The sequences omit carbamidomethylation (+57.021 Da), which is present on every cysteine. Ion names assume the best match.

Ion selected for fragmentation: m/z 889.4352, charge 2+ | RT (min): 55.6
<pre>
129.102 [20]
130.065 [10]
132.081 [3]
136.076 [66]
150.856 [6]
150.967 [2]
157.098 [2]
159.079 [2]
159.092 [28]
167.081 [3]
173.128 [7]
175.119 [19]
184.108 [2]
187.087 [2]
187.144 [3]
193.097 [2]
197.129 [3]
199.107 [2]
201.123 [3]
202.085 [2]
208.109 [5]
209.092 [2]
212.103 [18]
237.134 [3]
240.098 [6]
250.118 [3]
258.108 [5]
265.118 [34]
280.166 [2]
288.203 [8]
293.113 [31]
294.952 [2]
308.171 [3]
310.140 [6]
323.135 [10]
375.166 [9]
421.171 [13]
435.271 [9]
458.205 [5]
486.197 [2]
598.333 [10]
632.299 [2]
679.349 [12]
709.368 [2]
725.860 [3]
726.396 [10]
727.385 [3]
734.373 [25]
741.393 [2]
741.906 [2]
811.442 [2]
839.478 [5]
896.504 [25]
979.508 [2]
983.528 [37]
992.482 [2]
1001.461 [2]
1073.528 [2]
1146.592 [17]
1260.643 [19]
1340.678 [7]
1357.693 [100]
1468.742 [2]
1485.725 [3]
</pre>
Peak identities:
175.12 y1
288.20 y2
435.27 y3
598.33 y4
726.40 y5
839.48 y6
896.50 y7
983.53 y8
1146.59 y9
1260.64 y10
1357.69 y11
679.35 y11 2+
293.11 b2
421.17 b3
709.37 y5-NH3
734.37 y12-H2O 2+
265.12 a2
184.11 int PN-CO
212.10 int PN
240.10 int EQ-H2O
258.11 int EQ
375.17 int PNY
136.08 immonium Y
Best match: YEQPNYSGLQYFLR
Confidence in the match: 99%
Mods: none
Calculated monoisotopic mass: 1776.8471 Da
Share of listed intensity explained: 73%
Cleavages seen: 12 of 13
Neutral mass: 1776.856 Da

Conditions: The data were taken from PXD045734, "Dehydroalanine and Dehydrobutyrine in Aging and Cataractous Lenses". The material is from Homo sapiens. Protease used: trypsin. These are HCD spectra acquired on Q Exactive.